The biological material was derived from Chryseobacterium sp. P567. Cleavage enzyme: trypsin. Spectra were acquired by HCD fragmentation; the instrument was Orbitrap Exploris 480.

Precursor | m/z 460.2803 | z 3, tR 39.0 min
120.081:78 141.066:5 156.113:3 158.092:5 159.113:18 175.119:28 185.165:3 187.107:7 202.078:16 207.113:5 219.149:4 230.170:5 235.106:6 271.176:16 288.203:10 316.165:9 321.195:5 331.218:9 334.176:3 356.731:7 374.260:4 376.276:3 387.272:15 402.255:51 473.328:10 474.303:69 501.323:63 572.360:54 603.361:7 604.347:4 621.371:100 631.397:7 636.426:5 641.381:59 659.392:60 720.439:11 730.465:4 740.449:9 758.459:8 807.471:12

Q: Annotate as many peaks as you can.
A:
120.08,Imm-F
158.09,y1-NH3
159.11,SV-CO internal
175.12,y1
187.11,SV internal
207.11,FS-CO internal
230.17,intact tag
235.11,FS internal
271.18,y2-NH3
288.20,y2
316.17,SVF-H2O internal
331.22,b1
334.18,SVF internal
374.26,a2
387.27,y3
402.26,b2
473.33,a3
474.30,y4
501.32,b3
572.36,b4
603.36,y5-H2O
604.35,y5-NH3
621.37,y5
631.40,a5
641.38,b5-H2O
659.39,b5
720.44,y6
730.47,a6
740.45,b6-H2O
758.46,b6
807.47,y7

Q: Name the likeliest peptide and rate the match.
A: [TMT6plex]-TAVASVFSVIR (confidence 0.99)

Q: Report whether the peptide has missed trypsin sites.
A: None were missed.

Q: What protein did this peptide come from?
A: Linear amide C-N hydrolase (EG352_09900, A0A5R9PIZ6, Chryseobacterium indologenes), residues 250 to 260; the same sequence is also encoded elsewhere (other genes: 2).